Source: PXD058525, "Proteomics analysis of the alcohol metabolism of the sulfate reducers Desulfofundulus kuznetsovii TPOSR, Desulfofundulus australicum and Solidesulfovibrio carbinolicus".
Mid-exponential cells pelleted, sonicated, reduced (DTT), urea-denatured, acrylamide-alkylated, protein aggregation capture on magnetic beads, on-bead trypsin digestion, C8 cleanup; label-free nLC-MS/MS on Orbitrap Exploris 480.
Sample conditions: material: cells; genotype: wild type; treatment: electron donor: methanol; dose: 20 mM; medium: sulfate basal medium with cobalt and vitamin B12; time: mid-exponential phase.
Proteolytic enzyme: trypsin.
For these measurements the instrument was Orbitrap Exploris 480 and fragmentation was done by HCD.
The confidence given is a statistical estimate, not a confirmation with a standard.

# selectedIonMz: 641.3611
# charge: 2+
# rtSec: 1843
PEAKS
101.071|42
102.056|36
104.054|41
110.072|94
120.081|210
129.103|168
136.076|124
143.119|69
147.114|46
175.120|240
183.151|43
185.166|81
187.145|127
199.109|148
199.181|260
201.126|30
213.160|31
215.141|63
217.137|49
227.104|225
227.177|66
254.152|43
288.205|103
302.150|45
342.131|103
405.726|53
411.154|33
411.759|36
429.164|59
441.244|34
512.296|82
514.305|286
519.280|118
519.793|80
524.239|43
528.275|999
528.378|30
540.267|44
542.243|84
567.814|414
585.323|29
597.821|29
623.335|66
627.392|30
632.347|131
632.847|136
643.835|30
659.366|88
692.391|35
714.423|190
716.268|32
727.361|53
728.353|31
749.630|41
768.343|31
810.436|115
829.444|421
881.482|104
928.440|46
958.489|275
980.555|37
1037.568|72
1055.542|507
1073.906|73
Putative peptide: LIPEDSLPELR
Certainty: secure, 99%
Next best: none
PTMs: none; Chemical formula: C57H96N14O19; Calculated mass: 1280.6976 Da; Error: +7.8 ppm; Share of listed intensity explained: 57%; Bond coverage: 8 of 10; From protein: Thioredoxin reductase (C3Y92_14245, A0A4P6HQA0); Observed mass: 1280.708 Da; Order not fixed by the main ion series: P8-E9
Identified fragments:
- immonium E, 102.056
- y1, 175.120
- int. PE-CO, 199.109
- a2, 199.181
- int. SL, 201.126
- int. PE, 227.104
- b2, 227.177
- y2, 288.205
- int. PED, 342.131
- int. PEDS, 429.164
- y4, 514.305
- y9^2, 528.275
- y5, 627.392
- precursor-H2O^2, 632.347
- precursor-NH3^2, 632.847
- y6, 714.423
- y7, 829.444
- y8, 958.489
- y9, 1055.542